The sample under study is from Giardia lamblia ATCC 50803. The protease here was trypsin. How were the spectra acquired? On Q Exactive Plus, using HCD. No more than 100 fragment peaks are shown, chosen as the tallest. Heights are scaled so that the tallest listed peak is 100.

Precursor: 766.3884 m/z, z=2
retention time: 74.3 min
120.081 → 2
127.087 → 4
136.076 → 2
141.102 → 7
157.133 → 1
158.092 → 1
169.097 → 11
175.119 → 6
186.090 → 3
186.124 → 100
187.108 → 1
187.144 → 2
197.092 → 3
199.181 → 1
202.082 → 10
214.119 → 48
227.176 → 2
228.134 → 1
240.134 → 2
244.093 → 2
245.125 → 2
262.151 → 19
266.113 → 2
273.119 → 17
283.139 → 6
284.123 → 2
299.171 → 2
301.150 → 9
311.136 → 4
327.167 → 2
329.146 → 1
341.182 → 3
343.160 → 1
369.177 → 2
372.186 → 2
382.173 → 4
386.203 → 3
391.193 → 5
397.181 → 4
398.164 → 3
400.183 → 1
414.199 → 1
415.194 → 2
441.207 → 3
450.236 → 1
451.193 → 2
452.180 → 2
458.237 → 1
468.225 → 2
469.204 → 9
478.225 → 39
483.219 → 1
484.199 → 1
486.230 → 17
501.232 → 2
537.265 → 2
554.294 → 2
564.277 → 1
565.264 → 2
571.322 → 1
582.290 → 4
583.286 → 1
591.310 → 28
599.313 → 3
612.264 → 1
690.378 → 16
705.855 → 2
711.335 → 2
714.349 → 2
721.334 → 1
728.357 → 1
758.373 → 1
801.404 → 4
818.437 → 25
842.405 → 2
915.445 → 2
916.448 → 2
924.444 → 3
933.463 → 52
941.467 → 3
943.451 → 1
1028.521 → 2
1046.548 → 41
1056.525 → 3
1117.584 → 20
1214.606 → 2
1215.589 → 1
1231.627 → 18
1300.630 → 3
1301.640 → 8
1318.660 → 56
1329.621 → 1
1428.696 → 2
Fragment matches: y1-NH3 = 158.092; int VS-H2O = 169.097; y1 = 175.119; a2 = 186.124; int VS = 187.108; b2-NH3 = 197.092; int SN = 202.082; b2 = 214.119; int QV = 228.134; int DQ = 244.093; y2-NH3 = 245.125; y2 = 262.151; int SNA = 273.119; b3-H2O = 283.139; b3-NH3 = 284.123; int NAL = 299.171; b3 = 301.150; int DQV = 343.160; int VSNA = 372.186; int SNAL = 386.203; y3 = 391.193; b4-H2O = 397.181; b4-NH3 = 398.164; int NALD = 414.199; b4 = 415.194; a5 = 458.237; b5-H2O = 468.225; b5-NH3 = 469.204; y4 = 478.225; b5 = 486.230; a6 = 571.322; b6-NH3 = 582.290; y5 = 591.310; b6 = 599.313; y6 = 690.378; y7-NH3 = 801.404; y7 = 818.437; b8 = 842.405; y8-H2O = 915.445; b9-NH3 = 924.444; y8 = 933.463; b9 = 941.467; y9 = 1046.548; y10 = 1117.584; y11-NH3 = 1214.606; y11 = 1231.627; y12-NH3 = 1301.640; y12 = 1318.660
Best candidate: NVSNALDQVISESR
Confidence: 99%
PTMs: none | Elemental formula: C62H106N20O25 | Monoisotopic mass: 1530.7638 Da | Mass error: -1.0 ppm | Source protein: Ankyrin repeat protein 3 (GL50803_0012139, A8B9H1) | Protein's organism: Giardia intestinalis | Observed mass: 1530.762 Da | Residues the ladder does not order: N1-V2